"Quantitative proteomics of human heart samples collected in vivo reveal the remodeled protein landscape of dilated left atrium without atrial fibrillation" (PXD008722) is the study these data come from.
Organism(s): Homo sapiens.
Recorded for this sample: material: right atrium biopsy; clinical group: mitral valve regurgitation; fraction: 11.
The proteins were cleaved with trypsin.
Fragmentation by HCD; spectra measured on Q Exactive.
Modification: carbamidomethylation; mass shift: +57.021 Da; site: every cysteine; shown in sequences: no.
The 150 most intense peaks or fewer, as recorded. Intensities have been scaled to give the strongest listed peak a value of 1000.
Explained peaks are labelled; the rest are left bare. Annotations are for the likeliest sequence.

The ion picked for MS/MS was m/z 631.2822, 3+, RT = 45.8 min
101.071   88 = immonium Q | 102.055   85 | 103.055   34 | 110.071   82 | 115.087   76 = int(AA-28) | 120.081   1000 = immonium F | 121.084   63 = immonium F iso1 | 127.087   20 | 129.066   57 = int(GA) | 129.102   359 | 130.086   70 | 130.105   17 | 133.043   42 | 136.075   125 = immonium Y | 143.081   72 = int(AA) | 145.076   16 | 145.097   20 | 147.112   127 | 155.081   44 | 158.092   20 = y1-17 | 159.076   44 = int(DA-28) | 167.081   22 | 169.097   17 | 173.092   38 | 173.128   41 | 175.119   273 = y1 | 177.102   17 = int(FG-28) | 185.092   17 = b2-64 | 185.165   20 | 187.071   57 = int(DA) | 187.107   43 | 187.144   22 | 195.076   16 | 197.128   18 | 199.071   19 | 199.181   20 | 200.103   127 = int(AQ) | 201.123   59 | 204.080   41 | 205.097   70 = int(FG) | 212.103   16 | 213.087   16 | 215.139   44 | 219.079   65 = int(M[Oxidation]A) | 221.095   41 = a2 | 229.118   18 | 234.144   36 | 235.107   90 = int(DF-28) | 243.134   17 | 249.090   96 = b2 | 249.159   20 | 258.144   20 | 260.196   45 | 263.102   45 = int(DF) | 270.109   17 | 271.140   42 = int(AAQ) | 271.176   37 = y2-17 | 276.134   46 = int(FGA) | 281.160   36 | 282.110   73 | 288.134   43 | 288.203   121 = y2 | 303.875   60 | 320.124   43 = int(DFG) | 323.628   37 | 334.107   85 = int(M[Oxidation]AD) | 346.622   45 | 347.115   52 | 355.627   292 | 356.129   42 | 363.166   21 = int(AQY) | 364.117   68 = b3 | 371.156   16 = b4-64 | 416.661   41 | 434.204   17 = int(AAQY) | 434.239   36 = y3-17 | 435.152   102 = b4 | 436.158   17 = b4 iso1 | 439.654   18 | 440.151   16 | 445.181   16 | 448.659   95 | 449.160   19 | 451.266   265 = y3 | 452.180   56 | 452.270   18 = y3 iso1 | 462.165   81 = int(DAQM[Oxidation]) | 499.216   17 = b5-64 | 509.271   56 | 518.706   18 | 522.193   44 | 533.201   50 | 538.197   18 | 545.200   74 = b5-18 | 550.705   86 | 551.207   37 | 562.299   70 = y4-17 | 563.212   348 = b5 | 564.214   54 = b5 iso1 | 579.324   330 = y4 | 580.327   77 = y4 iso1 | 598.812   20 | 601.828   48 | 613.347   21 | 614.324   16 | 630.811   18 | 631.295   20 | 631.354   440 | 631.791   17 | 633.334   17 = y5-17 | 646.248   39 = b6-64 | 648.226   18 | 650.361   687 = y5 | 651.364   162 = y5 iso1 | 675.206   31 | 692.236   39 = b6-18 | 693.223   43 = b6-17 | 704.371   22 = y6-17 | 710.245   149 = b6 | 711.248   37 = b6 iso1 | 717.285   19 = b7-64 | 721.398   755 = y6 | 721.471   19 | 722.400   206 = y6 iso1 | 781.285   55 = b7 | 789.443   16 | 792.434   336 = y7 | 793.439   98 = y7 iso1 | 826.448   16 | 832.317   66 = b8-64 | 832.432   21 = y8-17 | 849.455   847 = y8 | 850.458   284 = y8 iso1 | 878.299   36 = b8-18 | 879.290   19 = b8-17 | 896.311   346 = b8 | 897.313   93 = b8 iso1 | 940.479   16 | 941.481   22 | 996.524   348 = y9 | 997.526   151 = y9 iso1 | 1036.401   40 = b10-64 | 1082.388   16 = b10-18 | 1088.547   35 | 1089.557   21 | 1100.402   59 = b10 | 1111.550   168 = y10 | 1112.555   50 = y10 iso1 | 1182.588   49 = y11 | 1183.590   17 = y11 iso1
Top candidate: M[Oxidation]TDAQM[Oxidation]ADFGAAAQYLR
Certainty: 0.99
Close rivals: none close
PTMs: oxidation on M1 and oxidation on M6; Elemental formula: C79H122N22O28S2; Theoretical neutral mass: 1890.8240 Da; Mass error: +0.4 ppm; Share of listed intensity explained: 73%; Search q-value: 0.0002; Protein match: Myosin-6 (MYH6, P13533); Organism: Homo sapiens; Neutral mass: 1890.825 Da; Order taken from the database: M1-T2